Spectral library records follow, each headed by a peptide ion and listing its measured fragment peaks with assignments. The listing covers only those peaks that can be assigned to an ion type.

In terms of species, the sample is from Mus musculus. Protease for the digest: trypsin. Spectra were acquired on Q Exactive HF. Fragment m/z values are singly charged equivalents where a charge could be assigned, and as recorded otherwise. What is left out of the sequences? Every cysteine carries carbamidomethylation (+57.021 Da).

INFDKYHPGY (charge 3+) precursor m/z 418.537
110.072[393] = immonium H,
120.081[793] = immonium F,
127.087[87] = internal PG-CO,
136.076[427] = immonium Y,
155.082[429] = internal PG,
182.082[142] = y1,
228.135[92] = b2,
234.124[334] = internal NF-CO,
235.108[252] = internal FD-CO,
235.120[67] = internal HP,
239.103[73] = y2,
262.120[72] = internal NF,
263.104[66] = internal FD,
301.130[156] = internal YH,
336.156[999] = y3,
544.253[81] = internal DKYH,
764.373[64] = y6,
879.402[141] = y7
Estimated confidence: 0.99

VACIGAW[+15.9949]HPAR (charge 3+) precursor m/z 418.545
110.072[196] = immonium H,
133.044[347] = immonium C(cam),
143.118[520] = a2,
171.113[287] = b2,
175.120[414] = y1,
246.157[81] = y2,
331.144[194] = b3,
343.210[999] = y3,
480.269[441] = y4,
682.344[97] = y5,
810.403[652] = y7,
923.486[177] = y8
Estimated confidence: 0.90

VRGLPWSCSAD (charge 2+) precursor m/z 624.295
133.043[416] = immonium C(cam),
205.082[507] = y2,
239.150[100] = b2-NH3,
292.114[99] = y3,
301.097[200] = internal CSA-H2O,
319.107[154] = internal CSA,
398.288[282] = a4,
426.283[999] = b4,
681.421[103] = a6,
709.416[337] = b6,
796.447[215] = b7,
822.309[155] = y7
Estimated confidence: 0.99